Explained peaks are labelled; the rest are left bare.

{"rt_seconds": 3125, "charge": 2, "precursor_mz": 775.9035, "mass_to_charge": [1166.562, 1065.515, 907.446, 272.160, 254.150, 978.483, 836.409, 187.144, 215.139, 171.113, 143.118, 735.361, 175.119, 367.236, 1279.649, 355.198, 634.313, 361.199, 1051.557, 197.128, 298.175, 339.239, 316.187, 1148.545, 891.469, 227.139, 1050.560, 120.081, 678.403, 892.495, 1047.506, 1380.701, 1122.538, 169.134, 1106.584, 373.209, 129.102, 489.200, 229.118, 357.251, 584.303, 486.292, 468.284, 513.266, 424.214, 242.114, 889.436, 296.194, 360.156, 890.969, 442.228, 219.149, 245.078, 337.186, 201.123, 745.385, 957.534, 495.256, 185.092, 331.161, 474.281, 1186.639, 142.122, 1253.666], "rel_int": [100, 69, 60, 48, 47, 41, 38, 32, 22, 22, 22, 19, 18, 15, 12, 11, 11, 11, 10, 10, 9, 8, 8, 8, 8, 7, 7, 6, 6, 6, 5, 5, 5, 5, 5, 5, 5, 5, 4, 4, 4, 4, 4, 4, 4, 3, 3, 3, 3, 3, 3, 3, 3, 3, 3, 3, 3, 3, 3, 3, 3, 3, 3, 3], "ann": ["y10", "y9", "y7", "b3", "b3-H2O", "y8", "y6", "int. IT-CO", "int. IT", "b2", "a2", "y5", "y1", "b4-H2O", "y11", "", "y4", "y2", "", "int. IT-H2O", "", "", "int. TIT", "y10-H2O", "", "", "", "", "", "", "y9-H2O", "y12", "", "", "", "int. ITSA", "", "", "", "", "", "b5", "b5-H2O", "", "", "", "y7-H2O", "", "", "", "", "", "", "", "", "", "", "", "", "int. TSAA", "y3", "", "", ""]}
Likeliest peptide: GITITSAATTC[Carbamidomethyl]IWR
Posterior probability: 99%
Modified residues: carbamidomethylation on C11; Calculated mass: 1549.7923 Da; Precursor error: +0.1 ppm; Intensity explained: 79%; Cleavages seen: 12 of 13; Protein: Elongation factor G (fusA, Q0RRS4); Taxon: Frankia alni
Probably mixed in: SPLFDVDVPVVAHR, charge 2, m/z 775.92; its peaks: 185.092: b2 | 298.175: b3 | 678.403: y6 | 892.495: y8 | 1253.666: y11

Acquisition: Sample organism: Frankia alni ACN14a. Recorded for this sample: strain: ACN14a. Protein cleavage by trypsin. The instrument used was Q Exactive.